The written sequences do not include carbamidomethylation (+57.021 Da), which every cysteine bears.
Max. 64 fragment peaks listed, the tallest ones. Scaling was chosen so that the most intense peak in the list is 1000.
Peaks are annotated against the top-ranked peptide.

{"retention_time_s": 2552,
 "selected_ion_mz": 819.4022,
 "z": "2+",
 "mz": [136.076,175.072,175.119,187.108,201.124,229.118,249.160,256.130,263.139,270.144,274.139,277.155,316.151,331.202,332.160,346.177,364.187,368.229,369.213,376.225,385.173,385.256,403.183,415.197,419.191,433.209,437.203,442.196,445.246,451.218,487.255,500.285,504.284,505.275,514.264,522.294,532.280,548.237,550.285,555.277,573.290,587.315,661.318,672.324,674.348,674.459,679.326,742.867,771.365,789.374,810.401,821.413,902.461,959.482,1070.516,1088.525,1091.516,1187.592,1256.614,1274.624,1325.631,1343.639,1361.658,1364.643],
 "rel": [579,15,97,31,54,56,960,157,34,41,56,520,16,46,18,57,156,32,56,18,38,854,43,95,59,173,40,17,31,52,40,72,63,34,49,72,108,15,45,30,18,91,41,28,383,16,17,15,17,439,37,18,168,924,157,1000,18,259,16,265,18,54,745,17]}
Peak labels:
mz,ion
175.119,y1
385.256,y3
500.285,y4
587.315,y5
674.348,y6
789.374,y7
902.461,y8
959.482,y9
1088.525,y10
1187.592,y11
1274.624,y12
1361.658,y13
277.155,b2
364.187,b3
451.218,b4
550.285,b5
679.326,b6
368.229,y3-17
771.365,y7-18
1070.516,y10-18
1256.614,y12-18
1343.639,y13-18
672.324,y13-18^2
346.177,b3-18
433.209,b4-18
532.280,b5-18
661.318,b6-18
249.160,a2
522.294,a5
810.401,precursor-18^2
175.072,internal SS
187.108,internal SV
201.124,internal LS
229.118,internal VE
256.130,internal SSV-18
274.139,internal SSV
316.151,internal SVE
403.183,internal SSVE
136.076,immonium Y
Leading candidate: YLSSVEGLDSSDPLR, secure
Calculated mass: 1636.7944 Da | Precursor mass error: -2.8 ppm | Share of listed intensity explained: 91% | Bonds covered: 12 of 14 | Protein match: Hairy/enhancer-of-split related with YRPW motif protein 2 (HEY2, Q9UBP5)

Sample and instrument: Sample from Homo sapiens. For digestion, trypsin was used. Ion dissociation was performed by HCD.